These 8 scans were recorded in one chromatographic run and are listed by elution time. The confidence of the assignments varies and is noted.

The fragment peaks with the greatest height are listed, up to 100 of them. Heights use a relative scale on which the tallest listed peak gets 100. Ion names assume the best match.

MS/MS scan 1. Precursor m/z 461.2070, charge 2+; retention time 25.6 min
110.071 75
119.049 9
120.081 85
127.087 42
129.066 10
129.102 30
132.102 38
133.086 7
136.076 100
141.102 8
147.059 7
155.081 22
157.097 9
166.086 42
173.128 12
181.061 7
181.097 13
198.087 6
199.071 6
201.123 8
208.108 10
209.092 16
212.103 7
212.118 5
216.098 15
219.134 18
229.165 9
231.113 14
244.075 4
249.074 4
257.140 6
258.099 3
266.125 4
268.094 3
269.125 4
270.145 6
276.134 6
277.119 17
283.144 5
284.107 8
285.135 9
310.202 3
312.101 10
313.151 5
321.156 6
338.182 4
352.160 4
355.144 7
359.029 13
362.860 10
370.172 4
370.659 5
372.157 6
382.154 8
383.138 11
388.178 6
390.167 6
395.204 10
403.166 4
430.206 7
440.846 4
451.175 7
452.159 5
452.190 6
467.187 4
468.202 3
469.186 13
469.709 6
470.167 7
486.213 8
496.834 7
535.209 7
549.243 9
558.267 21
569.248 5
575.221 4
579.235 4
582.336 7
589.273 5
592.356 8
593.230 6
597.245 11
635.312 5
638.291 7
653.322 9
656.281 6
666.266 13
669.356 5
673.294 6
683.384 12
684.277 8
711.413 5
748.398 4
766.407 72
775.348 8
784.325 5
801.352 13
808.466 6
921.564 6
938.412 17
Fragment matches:
- y1 +F, 166.086
- b2 +GP, 155.081
- b3 +N, 269.125
- b4 +T, 370.172
- y2-H2O, 276.134
- y2-NH3, 277.119
- y5-NH3, 535.209
- b4-H2O, 352.160
- b5-NH3, 467.187
- a2, 127.087
- immonium F, 120.081
Candidate peptides: {"GPNTNGSQF": "likely"}
Measured neutral mass: 920.399 Da

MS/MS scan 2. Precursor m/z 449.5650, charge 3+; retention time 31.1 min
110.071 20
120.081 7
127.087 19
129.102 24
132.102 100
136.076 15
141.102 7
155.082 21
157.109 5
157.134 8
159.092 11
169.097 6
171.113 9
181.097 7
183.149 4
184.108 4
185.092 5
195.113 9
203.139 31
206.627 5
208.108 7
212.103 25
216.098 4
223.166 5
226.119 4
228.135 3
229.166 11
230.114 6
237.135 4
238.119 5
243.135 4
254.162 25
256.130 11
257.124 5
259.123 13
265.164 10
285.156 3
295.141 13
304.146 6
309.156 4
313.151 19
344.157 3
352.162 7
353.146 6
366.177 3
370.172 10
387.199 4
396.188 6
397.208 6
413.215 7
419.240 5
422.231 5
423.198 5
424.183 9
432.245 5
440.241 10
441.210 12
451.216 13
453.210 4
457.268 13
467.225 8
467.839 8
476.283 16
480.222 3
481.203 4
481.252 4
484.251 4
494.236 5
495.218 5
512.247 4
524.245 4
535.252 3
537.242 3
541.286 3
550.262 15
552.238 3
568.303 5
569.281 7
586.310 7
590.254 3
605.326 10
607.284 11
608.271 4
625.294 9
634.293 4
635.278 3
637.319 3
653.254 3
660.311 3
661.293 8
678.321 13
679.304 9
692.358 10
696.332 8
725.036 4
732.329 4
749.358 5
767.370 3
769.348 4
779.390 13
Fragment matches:
- y1 +I, 132.102
- y4 +TRS, 476.283
- y5 +E, 605.326
- y6 +S, 692.358
- y7 +S, 779.390
- b2 +RP, 254.162
- b3 +W, 440.241
- b4 +Q, 568.303
- b2-NH3, 237.135
- b3-H2O, 422.231
- b5-H2O, 637.319
- ETR internal, 387.199
- immonium W, 159.092
Candidate peptides: {"RPWQSSETRSI": "confident"}
Molecular formula: C57H91N19O19; Share of listed intensity explained: 24%; Measured neutral mass: 1345.673 Da

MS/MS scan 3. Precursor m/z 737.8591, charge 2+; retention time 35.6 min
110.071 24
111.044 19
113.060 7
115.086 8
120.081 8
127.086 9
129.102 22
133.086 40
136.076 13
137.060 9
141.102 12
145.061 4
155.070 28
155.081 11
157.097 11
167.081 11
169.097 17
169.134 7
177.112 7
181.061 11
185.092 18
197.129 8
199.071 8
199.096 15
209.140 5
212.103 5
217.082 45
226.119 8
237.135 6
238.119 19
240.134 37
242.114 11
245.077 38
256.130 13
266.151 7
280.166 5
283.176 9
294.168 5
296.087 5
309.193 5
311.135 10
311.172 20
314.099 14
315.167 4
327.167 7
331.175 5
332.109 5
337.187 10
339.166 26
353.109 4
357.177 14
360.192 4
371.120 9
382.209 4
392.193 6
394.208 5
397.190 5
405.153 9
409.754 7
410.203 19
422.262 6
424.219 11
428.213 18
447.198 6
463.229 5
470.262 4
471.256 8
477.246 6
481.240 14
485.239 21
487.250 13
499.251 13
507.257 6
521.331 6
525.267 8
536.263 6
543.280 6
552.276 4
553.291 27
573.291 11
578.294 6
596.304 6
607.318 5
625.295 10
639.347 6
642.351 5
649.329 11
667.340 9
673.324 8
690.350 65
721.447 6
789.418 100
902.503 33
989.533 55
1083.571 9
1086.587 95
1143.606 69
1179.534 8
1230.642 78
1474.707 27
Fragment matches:
- y3 +KCF, 397.190
- y4 +R, 553.291
- y5 +H, 690.350
- y6 +V, 789.418
- y7 +I, 902.503
- y8 +S, 989.533
- y9 +P, 1086.587
- y10 +G, 1143.606
- y11 +S, 1230.642
- b2 +DE, 245.077
- b3 +S, 332.109
- y4-NH3, 536.263
- y5-NH3, 673.324
- b3-H2O, 314.099
- b4-H2O, 371.120
- a2, 217.082
- prec, 1474.707
- GP-CO internal, 127.086
- SG internal, 145.061
- GP internal, 155.081
- PS-CO internal, 157.097
- PS-H2O internal, 167.081
- PS internal, 185.092
- VH-CO internal, 209.140
- VH internal, 237.135
- SGP internal, 242.114
- HR internal, 294.168
- HRK internal, 422.262
- VHRK internal, 521.331
- immonium H, 110.071
- immonium F, 120.081
Candidate peptides: {"DESGPSIVHRKCF": "confident"}
Molecular formula: C63H99N19O20S; Share of listed intensity explained: 52%; Measured neutral mass: 1473.704 Da

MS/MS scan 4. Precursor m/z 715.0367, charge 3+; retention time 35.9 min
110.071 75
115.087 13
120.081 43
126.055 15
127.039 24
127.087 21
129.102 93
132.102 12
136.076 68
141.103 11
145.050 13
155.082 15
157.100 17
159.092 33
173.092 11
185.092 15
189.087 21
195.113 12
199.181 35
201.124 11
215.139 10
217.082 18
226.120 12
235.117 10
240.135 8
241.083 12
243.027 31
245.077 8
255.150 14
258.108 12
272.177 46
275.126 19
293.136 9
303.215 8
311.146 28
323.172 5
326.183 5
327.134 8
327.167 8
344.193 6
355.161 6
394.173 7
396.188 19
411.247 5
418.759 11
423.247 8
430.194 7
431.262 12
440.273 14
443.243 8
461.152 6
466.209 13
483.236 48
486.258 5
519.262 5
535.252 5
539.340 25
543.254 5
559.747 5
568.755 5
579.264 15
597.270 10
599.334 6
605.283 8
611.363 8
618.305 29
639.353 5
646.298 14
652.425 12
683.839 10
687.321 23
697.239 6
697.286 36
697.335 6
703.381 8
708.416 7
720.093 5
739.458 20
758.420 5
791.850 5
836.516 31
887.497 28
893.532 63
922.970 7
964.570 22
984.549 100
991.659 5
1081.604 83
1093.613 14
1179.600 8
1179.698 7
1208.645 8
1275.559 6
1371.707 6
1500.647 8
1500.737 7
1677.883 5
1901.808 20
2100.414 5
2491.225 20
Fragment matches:
- y2 +RK, 303.215
- y3 +H, 440.273
- y4 +V, 539.340
- y5 +I, 652.425
- y6 +S, 739.458
- y7 +P, 836.516
- y7++, 418.759
- y8 +G, 893.532
- y9 +A, 964.570
- y10 +E, 1093.613
- y11 +D, 1208.645
- y12 +Y, 1371.707
- y13 +E, 1500.737
- y1-H2O, 129.102
- y3-NH3, 423.247
- a2, 272.177
- AGP internal, 226.120
- EAG internal, 258.108
- SKQ-H2O internal, 326.183
- SKQ internal, 344.193
- EAGP internal, 355.161
- immonium H, 110.071
- immonium Y, 136.076
- immonium W, 159.092
Candidate peptides: {"WISKQEYDEAGPSIVHRK": "confident"}
Molecular formula: C96H147N27O29; Share of listed intensity explained: 35%; Measured neutral mass: 2142.088 Da

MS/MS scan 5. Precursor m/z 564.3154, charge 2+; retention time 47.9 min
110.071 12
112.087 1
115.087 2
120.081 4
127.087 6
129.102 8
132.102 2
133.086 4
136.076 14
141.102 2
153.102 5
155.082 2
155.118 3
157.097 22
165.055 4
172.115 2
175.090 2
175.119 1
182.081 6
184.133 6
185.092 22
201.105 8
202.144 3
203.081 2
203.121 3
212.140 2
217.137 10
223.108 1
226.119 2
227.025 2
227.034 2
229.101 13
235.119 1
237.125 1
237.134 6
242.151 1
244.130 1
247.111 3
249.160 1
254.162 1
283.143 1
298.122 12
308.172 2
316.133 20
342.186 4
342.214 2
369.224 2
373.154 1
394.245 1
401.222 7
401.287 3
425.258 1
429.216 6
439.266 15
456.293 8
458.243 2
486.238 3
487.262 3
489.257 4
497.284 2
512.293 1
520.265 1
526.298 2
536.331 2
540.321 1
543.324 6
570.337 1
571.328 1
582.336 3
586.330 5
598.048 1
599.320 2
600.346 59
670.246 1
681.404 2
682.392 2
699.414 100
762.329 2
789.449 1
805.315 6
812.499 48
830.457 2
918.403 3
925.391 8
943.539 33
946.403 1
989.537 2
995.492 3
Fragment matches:
- y1 +L, 132.102
- y4 +PRA, 456.293
- y5 +S, 543.324
- y6 +G, 600.346
- y7 +V, 699.414
- y8 +I, 812.499
- y9 +M, 943.539
- b2 +SP, 185.092
- b3 +M, 316.133
- b4 +I, 429.216
- y3-NH3, 342.214
- y4-NH3, 439.266
- y5-NH3, 526.298
- y6-H2O, 582.336
- y7-H2O, 681.404
- y7-NH3, 682.392
- b3-H2O, 298.122
- a2, 157.097
- a4, 401.222
- PM-CO internal, 201.105
- VGS-H2O internal, 226.119
- PM internal, 229.101
- VGS internal, 244.130
- PR internal, 254.162
- PMI internal, 342.186
- immonium R-NH3, 112.087
Candidate peptides: {"SPMIVGSPRAL": "confident"}
Molecular formula: C49H86N14O14S; Share of listed intensity explained: 68%; Measured neutral mass: 1126.616 Da

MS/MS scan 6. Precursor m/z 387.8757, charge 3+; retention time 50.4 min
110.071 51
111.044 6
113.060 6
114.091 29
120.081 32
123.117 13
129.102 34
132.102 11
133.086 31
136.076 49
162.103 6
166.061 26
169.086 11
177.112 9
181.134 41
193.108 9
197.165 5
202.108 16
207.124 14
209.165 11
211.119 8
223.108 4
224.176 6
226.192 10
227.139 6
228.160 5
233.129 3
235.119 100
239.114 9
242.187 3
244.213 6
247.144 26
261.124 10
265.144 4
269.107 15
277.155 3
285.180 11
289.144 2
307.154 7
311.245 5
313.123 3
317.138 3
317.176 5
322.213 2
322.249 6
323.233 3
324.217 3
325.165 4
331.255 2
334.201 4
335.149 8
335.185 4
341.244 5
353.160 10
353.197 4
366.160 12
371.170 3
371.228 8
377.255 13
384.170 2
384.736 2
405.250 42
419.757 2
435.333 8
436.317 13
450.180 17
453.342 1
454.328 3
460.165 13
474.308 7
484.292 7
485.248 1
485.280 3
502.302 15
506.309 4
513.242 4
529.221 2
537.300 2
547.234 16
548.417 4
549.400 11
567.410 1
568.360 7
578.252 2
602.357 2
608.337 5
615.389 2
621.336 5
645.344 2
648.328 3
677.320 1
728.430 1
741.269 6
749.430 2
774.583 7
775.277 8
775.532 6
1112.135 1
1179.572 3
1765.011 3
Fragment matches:
- y2 +MY, 313.123
- y3 +H, 450.180
- y4 +P, 547.234
- b2 +KI, 242.187
- b3 +Y, 405.250
- b4 +P, 502.302
- b5 +L, 615.389
- y4-H2O, 529.221
- b2-H2O, 224.176
- b4-H2O, 484.292
- b4-NH3, 485.280
- a3, 377.255
- a4, 474.308
- PHM internal, 366.160
- immonium H, 110.071
- immonium Y, 136.076
Candidate peptides: {"KIYPLPHMY": "confident"}
Molecular formula: C57H84N12O12S; Share of listed intensity explained: 25%; Measured neutral mass: 1160.605 Da

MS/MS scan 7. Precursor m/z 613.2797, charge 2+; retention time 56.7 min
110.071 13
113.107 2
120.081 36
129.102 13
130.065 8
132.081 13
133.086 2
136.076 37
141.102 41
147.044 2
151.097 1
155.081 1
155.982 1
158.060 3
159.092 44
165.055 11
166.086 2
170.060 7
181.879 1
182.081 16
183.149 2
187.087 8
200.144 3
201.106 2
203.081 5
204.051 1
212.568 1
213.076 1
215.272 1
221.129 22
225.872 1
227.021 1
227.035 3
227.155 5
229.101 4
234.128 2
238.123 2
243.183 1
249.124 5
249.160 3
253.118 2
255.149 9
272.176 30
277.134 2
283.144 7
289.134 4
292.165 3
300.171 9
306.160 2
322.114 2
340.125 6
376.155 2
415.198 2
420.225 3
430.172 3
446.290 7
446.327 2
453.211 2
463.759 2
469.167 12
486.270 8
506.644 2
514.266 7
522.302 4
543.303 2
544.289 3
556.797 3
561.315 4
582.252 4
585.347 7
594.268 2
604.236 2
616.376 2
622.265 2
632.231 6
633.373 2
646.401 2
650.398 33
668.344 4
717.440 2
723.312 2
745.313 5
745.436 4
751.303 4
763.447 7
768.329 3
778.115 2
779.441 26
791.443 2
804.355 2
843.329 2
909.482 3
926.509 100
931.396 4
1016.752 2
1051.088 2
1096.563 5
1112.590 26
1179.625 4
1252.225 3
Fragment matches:
- y1 +Y, 182.081
- b2 +WI, 300.171
- b6, 768.329
- b7 +Y, 931.396
- a2, 272.176
- SDH-H2O internal, 322.114
- SDH internal, 340.125
- HEY internal, 430.172
- ISDH internal, 453.211
- SDHE internal, 469.167
- immonium H, 110.071
- immonium Y, 136.076
- immonium W, 159.092
Candidate peptides: {"WISDHEYLY": "probable"}
Molecular formula: C59H76N12O17; Share of listed intensity explained: 24%; Measured neutral mass: 1224.545 Da

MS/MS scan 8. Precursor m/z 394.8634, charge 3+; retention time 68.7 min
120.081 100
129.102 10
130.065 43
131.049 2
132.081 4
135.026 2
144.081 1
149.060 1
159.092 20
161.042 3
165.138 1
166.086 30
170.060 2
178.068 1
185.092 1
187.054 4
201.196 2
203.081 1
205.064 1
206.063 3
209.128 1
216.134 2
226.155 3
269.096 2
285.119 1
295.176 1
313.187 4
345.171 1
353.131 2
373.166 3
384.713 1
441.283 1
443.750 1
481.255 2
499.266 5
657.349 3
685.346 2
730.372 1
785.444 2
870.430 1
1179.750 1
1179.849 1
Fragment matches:
- y1 +F, 166.086
- y2 +C, 269.096
- b2 +KP, 226.155
- b3 +S, 313.187
- b4 +K, 441.283
- b2-NH3, 209.128
- b3-H2O, 295.176
- PS internal, 185.092
- TC-H2O internal, 187.054
- TC internal, 205.064
- SK internal, 216.134
- WW-CO internal, 345.171
- WW internal, 373.166
- PSKW internal, 499.266
- PSKWW internal, 685.346
- immonium F, 120.081
- immonium W, 159.092
Candidate peptides: {"KPSKWWTCF": "confident"}
Molecular formula: C58H79N13O12S; Share of listed intensity explained: 66%; Measured neutral mass: 1181.568 Da

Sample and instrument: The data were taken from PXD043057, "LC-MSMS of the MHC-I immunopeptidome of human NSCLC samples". Derived from Homo sapiens. The sample: material: lung tumor tissue; clinical group: non-small cell lung carcinoma; extract: MHC class I immunoprecipitation (W6/32), eluted peptides. Digestion: none; peptides measured without protease treatment. Measured on orbitrap.